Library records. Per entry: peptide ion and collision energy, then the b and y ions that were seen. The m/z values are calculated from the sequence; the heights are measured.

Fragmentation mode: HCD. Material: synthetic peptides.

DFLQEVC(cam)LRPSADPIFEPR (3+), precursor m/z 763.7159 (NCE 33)
175.119=14 <y1>
263.103=57 <b2>
272.172=50 <y2>
376.187=10 <b3>
379.713=3 <y6^2+>
504.245=2 <b4>
548.283=6 <y4>
564.788=1 <y10^2+>
633.288=2 <b5>
642.838=6 <y11^2+>
661.367=2 <y5>
699.380=6 <y12^2+>
732.356=4 <b6>
758.420=100 <y6>
779.396=23 <y13^2+>
828.930=38 <y14^2+>
873.446=3 <y7>
893.451=56 <y15^2+>
957.481=54 <y16^2+>
1014.023=19 <y17^2+>
1128.568=19 <y10>
1531.721=1 <b13>

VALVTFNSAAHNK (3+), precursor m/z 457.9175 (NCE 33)
147.113=50 <y1>
171.113=100 <b2>
261.156=50 <y2>
284.197=39 <b3>
371.186=8 <y7^2+>
398.215=69 <y3>
444.720=17 <y8^2+>
469.252=55 <y4>
495.244=27 <y9^2+>
540.289=31 <y5>
544.778=10 <y10^2+>
613.320=30 <b12^2+>
627.321=72 <y6>
741.364=98 <y7>
888.432=49 <y8>
989.480=92 <y9>
1088.548=24 <y10>

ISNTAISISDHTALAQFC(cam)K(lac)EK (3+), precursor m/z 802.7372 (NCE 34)
147.113=44 <y1>
201.123=100 <b2>
276.155=39 <y2>
315.166=37 <b3>
416.214=26 <b4>
476.271=63 <y3>
487.251=45 <b5>
491.737=6 <y7^2+>
600.335=10 <b6>
887.483=9 <b9>
1066.028=28 <b19^2+>
1095.550=18 <y8>
1139.569=19 <b11>
1311.654=15 <b13>

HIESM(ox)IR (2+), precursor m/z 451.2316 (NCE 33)
175.119=28 <y1>
251.150=100 <b2>
651.313=82 <y5>
764.397=54 <y6>

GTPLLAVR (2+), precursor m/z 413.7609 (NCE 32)
159.076=28 <b2>
175.119=21 <y1>
256.129=2 <b3>
274.187=5 <y2>
334.726=100 <y6^2+>
345.224=25 <y3>
458.309=86 <y4>
482.297=2 <b5>
553.334=2 <b6>
571.393=47 <y5>
652.403=1 <b7>
668.445=60 <y6>

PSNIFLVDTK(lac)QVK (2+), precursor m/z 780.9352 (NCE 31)
147.113=22 <y1>
185.092=22 <b2>
246.181=7 <y2>
299.135=100 <b3>
374.240=11 <y3>
412.219=51 <b4>
559.287=14 <b5>
574.356=5 <y4>
658.348=4 <b11^2+>
672.372=9 <b6>
675.404=23 <y5>
688.893=1 <y11^2+>
771.440=2 <b7>
790.430=43 <y6>
886.467=4 <b8>
889.499=46 <y7>
1002.583=46 <y8>
1149.651=67 <y9>
1262.735=9 <y10>
1315.689=1 <b11>
1376.778=9 <y11>
1414.758=1 <b12>
1463.810=3 <y12>

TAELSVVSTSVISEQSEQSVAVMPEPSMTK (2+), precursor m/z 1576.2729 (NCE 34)
302.135=21 <b3>
563.286=100 <y5>
789.381=92 <y7>
920.422=51 <y8>
1090.527=29 <y10>

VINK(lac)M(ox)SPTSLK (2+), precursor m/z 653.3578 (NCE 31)
147.113=81 <y1>
213.160=63 <b2>
260.197=76 <y2>
327.203=10 <b3>
347.229=39 <y3>
490.260=15 <y8^2+>
527.319=35 <b4>
545.329=29 <y5>
547.282=22 <y9^2+>
603.824=1 <y10^2+>
632.361=100 <y6>
761.386=5 <b6>
779.397=50 <y7>
979.513=43 <y8>
1093.556=96 <y9>
1159.603=2 <b10>
1206.640=4 <y10>